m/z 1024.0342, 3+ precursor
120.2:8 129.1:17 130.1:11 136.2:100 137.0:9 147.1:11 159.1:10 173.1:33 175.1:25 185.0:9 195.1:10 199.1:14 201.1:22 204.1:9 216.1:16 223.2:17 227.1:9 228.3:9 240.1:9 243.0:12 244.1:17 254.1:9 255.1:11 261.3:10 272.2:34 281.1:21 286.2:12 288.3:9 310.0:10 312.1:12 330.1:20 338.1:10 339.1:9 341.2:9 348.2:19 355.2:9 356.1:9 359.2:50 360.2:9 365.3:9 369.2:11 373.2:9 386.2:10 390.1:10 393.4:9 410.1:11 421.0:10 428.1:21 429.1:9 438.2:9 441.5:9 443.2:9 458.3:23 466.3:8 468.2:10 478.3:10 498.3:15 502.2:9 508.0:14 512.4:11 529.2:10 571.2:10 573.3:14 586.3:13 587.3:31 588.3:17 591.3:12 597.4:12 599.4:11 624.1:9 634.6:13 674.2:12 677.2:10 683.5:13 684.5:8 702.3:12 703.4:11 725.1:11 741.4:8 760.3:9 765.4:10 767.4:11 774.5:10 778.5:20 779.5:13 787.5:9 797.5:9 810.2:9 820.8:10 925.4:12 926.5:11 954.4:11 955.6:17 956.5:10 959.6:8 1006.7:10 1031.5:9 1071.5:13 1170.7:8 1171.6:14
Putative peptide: no reliable match

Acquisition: The sample analysed here came from Mus musculus. The instrument used was Orbitrap Fusion Lumos. Fragments were measured at unit resolution, so match them within 0.5 m/z.